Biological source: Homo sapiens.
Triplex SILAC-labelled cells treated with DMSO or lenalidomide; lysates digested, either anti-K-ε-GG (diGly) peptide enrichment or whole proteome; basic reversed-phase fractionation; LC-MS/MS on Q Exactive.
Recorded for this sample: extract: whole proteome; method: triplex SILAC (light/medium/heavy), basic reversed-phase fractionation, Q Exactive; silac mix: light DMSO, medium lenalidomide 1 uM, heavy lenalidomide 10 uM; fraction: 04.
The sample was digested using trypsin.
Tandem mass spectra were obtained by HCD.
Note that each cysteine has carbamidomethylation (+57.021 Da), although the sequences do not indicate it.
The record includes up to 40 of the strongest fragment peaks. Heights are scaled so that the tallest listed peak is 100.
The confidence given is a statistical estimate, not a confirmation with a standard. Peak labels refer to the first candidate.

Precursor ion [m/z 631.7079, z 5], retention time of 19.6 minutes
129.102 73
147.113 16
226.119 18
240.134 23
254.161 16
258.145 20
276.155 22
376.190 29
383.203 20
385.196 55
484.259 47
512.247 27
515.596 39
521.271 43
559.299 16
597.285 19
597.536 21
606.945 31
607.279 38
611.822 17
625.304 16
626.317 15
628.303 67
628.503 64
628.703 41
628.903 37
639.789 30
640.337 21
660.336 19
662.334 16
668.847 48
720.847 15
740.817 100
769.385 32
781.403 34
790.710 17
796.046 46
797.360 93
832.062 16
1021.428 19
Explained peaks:
- y_1 +K, 147.113
- y_2 +E, 276.155
- y_5 +EKE, 662.334
- y_8 +DED, 1021.428
- y_10^2+ +EK, 639.789
- y_12^2+ +SD, 740.817
- y_13^2+ +I, 797.360
- y_15^3+ +PQ, 606.945
- y_20^3+, 796.046
- b_2 +RP, 254.161
- b_3 +E, 383.203
- b_4 +E, 512.247
- b_5 +K, 640.337
- b_6 +E, 769.385
- b_6^2+, 385.196
- b_10^2+, 611.822
- b_11^2+ +N, 668.847
- b_13^2+ +PQ, 781.403
- b_13^3+, 521.271
- b_16^3+ +ISD, 626.317
- y_1-18, 129.102
- y_2-18, 258.145
- b_6-18^2+, 376.190
- b_11-17^2+, 660.336
- parent-17^5+, 628.303
- int PQ, 226.119
- y_15^3+ isotope, 607.279
- parent-17^5+ isotope, 628.503
- parent-17^5+ 2nd isotope, 628.703
- parent-17^5+ 3rd isotope, 628.903
First choice: RPEEKEPEKVNPQISDEKDEDEKEEK (99%)
PTMs: none | Calculated monoisotopic mass: 3153.4950 Da | Precursor error: +2.6 ppm | Cleavages seen: 14 of 25 | Protein's organism: Homo sapiens | Measured neutral mass: 3153.503 Da | Order taken from the database: R1-P2, P7-V10, P12-Q13, S15-D16, E17-K18, D19-D21, E22-E24